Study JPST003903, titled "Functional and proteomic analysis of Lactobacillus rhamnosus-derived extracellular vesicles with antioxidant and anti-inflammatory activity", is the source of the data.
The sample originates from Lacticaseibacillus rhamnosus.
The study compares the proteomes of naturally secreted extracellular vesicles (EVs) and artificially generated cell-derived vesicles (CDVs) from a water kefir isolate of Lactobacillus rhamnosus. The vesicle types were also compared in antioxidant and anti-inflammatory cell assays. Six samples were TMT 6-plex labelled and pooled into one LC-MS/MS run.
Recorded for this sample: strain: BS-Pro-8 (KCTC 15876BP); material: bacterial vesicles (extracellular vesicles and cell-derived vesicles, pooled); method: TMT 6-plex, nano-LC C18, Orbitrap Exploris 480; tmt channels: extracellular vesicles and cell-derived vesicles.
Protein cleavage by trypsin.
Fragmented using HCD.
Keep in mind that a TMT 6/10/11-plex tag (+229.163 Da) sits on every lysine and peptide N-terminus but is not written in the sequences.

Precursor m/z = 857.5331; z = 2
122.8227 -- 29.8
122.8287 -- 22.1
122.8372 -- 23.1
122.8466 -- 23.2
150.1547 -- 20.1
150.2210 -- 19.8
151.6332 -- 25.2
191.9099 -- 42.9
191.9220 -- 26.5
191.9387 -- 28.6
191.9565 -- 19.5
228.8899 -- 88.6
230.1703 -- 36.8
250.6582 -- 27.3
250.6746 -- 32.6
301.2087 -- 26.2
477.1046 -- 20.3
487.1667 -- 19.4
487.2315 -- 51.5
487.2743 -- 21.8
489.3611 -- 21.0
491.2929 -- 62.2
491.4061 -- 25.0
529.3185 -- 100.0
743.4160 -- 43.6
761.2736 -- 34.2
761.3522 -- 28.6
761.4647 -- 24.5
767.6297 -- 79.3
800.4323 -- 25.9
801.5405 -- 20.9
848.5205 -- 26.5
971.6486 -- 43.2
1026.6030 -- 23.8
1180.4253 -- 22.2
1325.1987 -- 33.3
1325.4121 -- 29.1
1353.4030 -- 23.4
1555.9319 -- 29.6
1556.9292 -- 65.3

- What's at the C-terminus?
  Lysine, K.

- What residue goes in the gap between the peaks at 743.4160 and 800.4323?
  They sit 57.0163 apart, and that matches glycine (G) (residue mass 57.0215).

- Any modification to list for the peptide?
  Negative.

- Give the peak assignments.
  intact tag 230.1703, b1 301.2087, y2 489.3611, b3 529.3185, b5 743.4160, b6 800.4323, y5 801.5405, prec-18^2+ 848.5205, y7 971.6486, b8 1026.6030

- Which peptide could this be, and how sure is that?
  ALDVDGIIAQLK
Match confidence: 99%

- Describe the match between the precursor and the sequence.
  +4.3 ppm, based on a calculated m/z of 857.5294.

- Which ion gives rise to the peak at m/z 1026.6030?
  m/z 1026.6030: b8, the first 8 residues (ALDVDGII), charge 1+.

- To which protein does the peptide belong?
  Large ribosomal subunit protein bL12 (rplL, A0A2A5L7S3), residues 2 to 13.

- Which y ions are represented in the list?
  y2, y5 and y7.